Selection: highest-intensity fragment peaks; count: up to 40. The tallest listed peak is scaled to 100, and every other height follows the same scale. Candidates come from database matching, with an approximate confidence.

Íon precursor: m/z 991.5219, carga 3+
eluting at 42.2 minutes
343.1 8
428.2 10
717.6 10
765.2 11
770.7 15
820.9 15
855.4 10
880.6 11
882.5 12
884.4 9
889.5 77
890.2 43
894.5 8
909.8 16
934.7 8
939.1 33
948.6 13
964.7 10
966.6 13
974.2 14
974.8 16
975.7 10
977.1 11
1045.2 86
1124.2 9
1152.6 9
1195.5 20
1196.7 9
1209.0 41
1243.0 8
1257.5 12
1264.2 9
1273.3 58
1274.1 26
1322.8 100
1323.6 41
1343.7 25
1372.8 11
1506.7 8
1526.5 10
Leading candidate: SAAVVENNVVLVHPTVGPTQQDDISGAVR - 90%
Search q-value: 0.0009 | Measured neutral mass: 2971.544 Da
Peak assignments: 428.2 -> b5+; 717.6 -> y7+; 820.9 -> y16++; 880.6 -> y17-H2O++; 882.5 -> y25+++; 884.4 -> b9+; 889.5 -> y17++; 939.1 -> y18++ or y27+++; 966.6 -> b10-NH3+; 1045.2 -> y20++; 1195.5 -> b12+; 1196.7 -> b12+ isotope; 1209.0 -> y23++; 1243.0 -> b24++; 1264.2 -> y24-H2O++; 1273.3 -> y24++; 1322.8 -> y25++; 1343.7 -> y13+

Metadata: The sample: organism: Thraustochytrium sp; strain: ATCC 26185; material: cells; treatment: NaCl 0 g/L. Digestion protease: trypsin. The peptide ions were fragmented by CID. Low-resolution MS/MS; allow 0.5 m/z on fragment masses.